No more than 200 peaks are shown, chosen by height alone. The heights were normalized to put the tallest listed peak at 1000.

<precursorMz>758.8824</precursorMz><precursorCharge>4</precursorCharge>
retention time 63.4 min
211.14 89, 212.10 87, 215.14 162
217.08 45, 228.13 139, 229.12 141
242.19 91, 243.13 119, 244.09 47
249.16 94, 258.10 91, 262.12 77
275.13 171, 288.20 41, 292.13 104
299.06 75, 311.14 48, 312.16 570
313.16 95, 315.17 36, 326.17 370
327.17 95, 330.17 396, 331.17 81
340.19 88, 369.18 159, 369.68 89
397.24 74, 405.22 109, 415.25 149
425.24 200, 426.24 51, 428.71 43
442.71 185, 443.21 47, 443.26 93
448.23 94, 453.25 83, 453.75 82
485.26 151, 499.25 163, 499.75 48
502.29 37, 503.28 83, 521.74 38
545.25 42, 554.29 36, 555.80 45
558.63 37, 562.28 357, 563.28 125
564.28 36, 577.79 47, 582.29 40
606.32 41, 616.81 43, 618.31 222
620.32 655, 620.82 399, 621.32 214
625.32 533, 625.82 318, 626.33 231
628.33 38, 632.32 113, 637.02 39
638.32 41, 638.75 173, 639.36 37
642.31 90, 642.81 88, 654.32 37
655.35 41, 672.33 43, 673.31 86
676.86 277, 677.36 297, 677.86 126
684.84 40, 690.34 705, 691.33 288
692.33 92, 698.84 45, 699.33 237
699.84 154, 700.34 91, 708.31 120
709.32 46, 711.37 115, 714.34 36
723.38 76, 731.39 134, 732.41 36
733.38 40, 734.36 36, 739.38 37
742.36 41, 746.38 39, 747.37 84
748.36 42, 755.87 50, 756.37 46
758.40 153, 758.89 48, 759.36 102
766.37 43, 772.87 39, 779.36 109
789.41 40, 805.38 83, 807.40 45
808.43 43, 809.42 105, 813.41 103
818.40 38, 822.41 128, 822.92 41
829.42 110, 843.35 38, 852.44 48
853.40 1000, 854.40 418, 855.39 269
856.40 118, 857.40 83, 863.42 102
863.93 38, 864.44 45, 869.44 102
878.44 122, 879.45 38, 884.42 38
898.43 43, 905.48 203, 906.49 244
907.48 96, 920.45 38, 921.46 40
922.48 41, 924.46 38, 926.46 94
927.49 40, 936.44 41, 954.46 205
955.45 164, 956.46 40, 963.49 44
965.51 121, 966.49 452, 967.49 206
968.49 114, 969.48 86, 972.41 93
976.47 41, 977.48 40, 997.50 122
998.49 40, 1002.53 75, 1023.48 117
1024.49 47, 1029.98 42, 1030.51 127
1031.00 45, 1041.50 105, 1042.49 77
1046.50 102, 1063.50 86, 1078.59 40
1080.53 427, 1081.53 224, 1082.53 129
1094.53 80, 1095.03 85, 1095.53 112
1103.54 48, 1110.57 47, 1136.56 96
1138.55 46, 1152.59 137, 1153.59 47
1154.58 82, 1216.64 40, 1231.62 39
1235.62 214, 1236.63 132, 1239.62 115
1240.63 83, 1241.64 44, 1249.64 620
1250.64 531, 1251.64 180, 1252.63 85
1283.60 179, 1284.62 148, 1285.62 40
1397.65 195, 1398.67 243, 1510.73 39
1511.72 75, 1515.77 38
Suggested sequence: LSEIPIEAC(cam)HFVSLENLNLYQNC(cam)IR
Estimated confidence: very likely, 90%
Other contenders: none
Monoisotopic mass: 3031.4896 Da | Error: +3.6 ppm | Cleavages seen: 10 of 24 | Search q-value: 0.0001 | Organism: Homo sapiens | Observed mass: 3031.500 Da
Identified fragments: 288.20 [y2+], 312.16 [b3-H2O+], 313.16 [b3-H2O+ isotope], 330.17 [b3+], 331.17 [b3+ isotope], 340.19 [internal EIP], 425.24 [b4-H2O+], 426.24 [b4-H2O+ isotope], 448.23 [y3+], 545.25 [y4-NH3+], 562.28 [y4+], 563.28 [y4+ isotope], 564.28 [y4+ 2nd isotope], 673.31 [y5-NH3+], 690.34 [y5+], 708.31 [internal PIEAC(cam)H], 742.36 [b13++], 853.40 [y6+], 854.40 [y6+ isotope], 920.45 [b16++], 966.49 [y7+], 967.49 [y7+ isotope], 968.49 [y7+ 2nd isotope], 1063.50 [y8-NH3+], 1080.53 [y8+], 1081.53 [y8+ isotope], 1082.53 [y8+ 2nd isotope], 1284.62 [b22-NH3++]

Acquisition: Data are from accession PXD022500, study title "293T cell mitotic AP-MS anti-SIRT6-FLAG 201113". Sample organism: Homo sapiens. Conditions of this sample: strain: HEK293T; material: cells; treatment: paclitaxel (mitotic arrest); time: mitosis; medium: DMEM with 10% fetal bovine serum; extract: anti-FLAG immunoprecipitation, in-gel digest. Proteins were proteolysed with trypsin. Spectra were acquired by HCD fragmentation; the instrument was Q Exactive HF.